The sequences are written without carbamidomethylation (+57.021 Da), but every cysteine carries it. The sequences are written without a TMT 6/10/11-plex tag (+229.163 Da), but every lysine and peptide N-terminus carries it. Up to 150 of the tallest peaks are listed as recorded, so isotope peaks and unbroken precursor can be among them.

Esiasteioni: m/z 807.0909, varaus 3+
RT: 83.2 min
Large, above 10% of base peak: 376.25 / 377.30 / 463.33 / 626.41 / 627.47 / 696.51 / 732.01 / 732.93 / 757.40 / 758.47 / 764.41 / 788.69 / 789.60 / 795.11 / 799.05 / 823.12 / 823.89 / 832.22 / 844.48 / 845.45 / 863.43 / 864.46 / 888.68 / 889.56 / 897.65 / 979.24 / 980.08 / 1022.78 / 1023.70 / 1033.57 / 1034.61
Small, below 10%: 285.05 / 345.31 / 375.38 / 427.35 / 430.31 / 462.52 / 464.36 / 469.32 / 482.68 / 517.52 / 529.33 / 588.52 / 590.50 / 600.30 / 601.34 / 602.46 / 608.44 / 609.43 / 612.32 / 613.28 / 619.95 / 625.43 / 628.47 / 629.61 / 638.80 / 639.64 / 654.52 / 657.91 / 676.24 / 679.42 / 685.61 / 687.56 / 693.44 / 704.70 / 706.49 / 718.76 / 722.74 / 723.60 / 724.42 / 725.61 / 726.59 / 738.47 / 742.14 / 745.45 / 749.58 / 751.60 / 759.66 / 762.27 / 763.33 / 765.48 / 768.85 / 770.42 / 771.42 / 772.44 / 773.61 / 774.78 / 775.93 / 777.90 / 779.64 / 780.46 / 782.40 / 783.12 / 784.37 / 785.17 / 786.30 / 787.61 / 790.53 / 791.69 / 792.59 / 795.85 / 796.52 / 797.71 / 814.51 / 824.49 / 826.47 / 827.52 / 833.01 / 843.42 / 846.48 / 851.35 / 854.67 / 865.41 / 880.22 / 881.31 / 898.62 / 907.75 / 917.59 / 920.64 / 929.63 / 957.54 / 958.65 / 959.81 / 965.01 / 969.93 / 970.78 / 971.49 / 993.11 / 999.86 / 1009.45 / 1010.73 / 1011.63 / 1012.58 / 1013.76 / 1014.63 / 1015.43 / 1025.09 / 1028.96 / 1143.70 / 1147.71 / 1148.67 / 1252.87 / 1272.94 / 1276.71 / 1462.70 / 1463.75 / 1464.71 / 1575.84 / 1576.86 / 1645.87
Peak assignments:
- y(1), 376.25
- y(2), 463.33
- y(3), 626.41
- y(4), 757.40
- y(5), 844.48
- y(6), 957.54
- b(2), 430.31
- b(4), 601.34
- b(5), 764.41
- b(6), 863.43
- b(8), 1033.57
- b(9), 1147.71
- b(10), 1276.71
- b(11)++, 696.51
- b(12), 1462.70
- b(12)++, 732.01
- b(13), 1575.84
- b(13)++, 788.69
- b(14)++, 832.22
- b(15)++, 897.65
- b(16)++, 979.24
- b(17)++, 1022.78
- y(3)-H2O, 608.44
- y(5)-H2O, 826.47
- b(3)-H2O, 469.32
- b(13)-H2O++, 779.64
- b(14)-H2O++, 823.12
- b(15)-H2O++, 888.68
- b(17)-H2O++, 1013.76
- y(1) M+1, 377.30
- y(2) M+1, 464.36
- b(4) M+1, 602.46
- y(3) M+1, 627.47
- y(4) M+1, 758.47
- b(5) M+1, 765.48
- y(5)-H2O M+1, 827.52
- b(6) M+1, 864.46
- y(6) M+1, 958.65
- b(8) M+1, 1034.61
- b(9) M+1, 1148.67
- b(12) M+1, 1463.75
- b(13) M+1, 1576.86
Possible identities:
  SLGNYVGLNEDALSMYSK 0.99
Mods: only the fixed ones; Calculated monoisotopic mass: 2418.2507 Da; Error: +0.1 ppm; Share of listed intensity explained: 63%; Cleavages seen: 14 of 17; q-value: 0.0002; Source protein: Tyrosine--tRNA ligase (tyrS, Q31K19); Position in protein: 239-256; Measured neutral mass: 2418.251 Da

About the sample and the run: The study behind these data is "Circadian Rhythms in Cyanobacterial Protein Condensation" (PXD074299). Organism of origin: Synechococcus elongatus PCC 7942 = FACHB-805. Sample details: strain: PCC 7942; time: dawn; extract: soluble supernatant fraction. Proteins were proteolysed with trypsin. MS/MS on Orbitrap Fusion Lumos, fragmentation by CID. Low-resolution MS/MS; allow 0.5 m/z on fragment masses.